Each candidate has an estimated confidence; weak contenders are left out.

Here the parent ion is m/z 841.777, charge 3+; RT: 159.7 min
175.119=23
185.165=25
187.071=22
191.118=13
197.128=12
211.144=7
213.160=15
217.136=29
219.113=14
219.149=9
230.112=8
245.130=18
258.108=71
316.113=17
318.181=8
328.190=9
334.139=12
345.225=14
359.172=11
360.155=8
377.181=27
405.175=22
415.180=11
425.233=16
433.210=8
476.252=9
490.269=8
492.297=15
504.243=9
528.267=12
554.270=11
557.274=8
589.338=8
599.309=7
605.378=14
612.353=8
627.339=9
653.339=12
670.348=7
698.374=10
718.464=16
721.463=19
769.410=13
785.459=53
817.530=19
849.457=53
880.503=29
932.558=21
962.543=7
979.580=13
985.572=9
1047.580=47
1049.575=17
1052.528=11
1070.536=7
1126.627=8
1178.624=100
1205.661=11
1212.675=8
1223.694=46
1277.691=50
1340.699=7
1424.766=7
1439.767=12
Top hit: LVDEAVAAAETIAGYSLPVVM[Oxidation]M[Oxidation]IK (confident)
Modifications: oxidation on M21 and oxidation on M22; Monoisotopic mass: 2522.3012 Da; Explained intensity: 30%; Cleavages seen: 13 of 23; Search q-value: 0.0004; Protein: enoyl-CoA hydratase (paaF, Q1LIJ2); Position in protein: 186-209; Taxon: Cupriavidus metallidurans; Observed mass: 2522.309 Da; Order taken from the database: L1-V2, E4-A5, A9-T11, A13-Y15, P18-V19, M21-K24
Assigned peaks:
  185.17 a(2)
  213.16 b(2)
  316.11 int(DEA)
  328.19 b(3)
  415.18 int(VDEA)
  425.23 y(7)(2+)
  490.27 y(4)-CH4SO
  528.27 b(5)
  554.27 y(4)
  589.34 y(5)-CH4SO
  627.34 b(6)
  653.34 y(5)
  698.37 b(7)
  769.41 b(8)
  785.46 y(7)-CH4SO
  849.46 y(7)
  962.54 y(8)
  985.57 y(9)-CH4SO
  1049.58 y(9)
  1052.53 b(11)-H2O
  1070.54 b(11)
  1205.66 y(11)-CH4SO
  1340.70 y(12)

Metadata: Sample origin: Cupriavidus metallidurans CH34. Conditions of this sample: medium: Tris-buffered mineral salt medium with sodium gluconate. Digestion of the proteins employed trypsin. Data were collected with HCD fragmentation on Orbitrap Exploris 480.